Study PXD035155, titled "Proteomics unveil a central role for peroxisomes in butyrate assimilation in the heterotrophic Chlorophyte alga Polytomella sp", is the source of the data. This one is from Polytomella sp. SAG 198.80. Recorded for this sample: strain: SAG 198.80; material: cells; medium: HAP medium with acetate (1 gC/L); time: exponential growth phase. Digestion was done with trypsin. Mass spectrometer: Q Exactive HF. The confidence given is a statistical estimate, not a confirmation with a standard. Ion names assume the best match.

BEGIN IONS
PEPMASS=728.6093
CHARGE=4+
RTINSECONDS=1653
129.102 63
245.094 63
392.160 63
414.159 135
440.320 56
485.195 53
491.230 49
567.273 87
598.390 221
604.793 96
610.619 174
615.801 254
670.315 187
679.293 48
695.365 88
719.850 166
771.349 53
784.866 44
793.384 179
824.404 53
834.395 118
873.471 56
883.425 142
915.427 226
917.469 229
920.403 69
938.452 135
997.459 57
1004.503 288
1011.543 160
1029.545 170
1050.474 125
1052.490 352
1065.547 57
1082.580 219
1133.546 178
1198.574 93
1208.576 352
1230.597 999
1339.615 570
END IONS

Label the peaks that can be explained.
m/z 129.102: y1-18
m/z 245.094: internal PM(ox)
m/z 392.160: internal PM(ox)F
m/z 414.159: internal PSND
m/z 440.320: b4
m/z 485.195: internal PSNDA
m/z 491.230: internal PM(ox)FV
m/z 567.273: y5
m/z 598.390: b6
m/z 604.793: y11(2+)
m/z 610.619: y16(3+)
m/z 670.315: y12(2+)
m/z 679.293: internal PM(ox)FVMG
m/z 695.365: y6
m/z 719.850: y13(2+)
m/z 784.866: y14-17(2+)
m/z 793.384: y14(2+)
m/z 824.404: y7
m/z 883.425: y16-64(2+)
m/z 915.427: y16(2+)
m/z 938.452: y8
m/z 1011.543: b10
m/z 1052.490: y9
m/z 1065.547: b11-17
m/z 1082.580: b11
m/z 1133.546: y10-18
m/z 1208.576: y11
m/z 1339.615: y12

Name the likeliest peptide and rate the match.
KVVISAPSNDAPM(ox)FVMGVNNEKYDAAK
Assignment confidence: near certain
Other possibilities: none

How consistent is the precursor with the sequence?
m/z (calc) = 728.6137; error = -6.0 ppm.

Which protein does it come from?
Glyceraldehyde-3-phosphate dehydrogenase (PPAR00522_LOCUS9514, A0A7S0V1G1, Polytomella parva), residues 145 to 171; it is shared, with other genes numbering 1.

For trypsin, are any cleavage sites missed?
2 altogether: after K1 and K22.

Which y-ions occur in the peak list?
y5, y6, y7, y8, y9, y11, y12, y13, y14 and y16.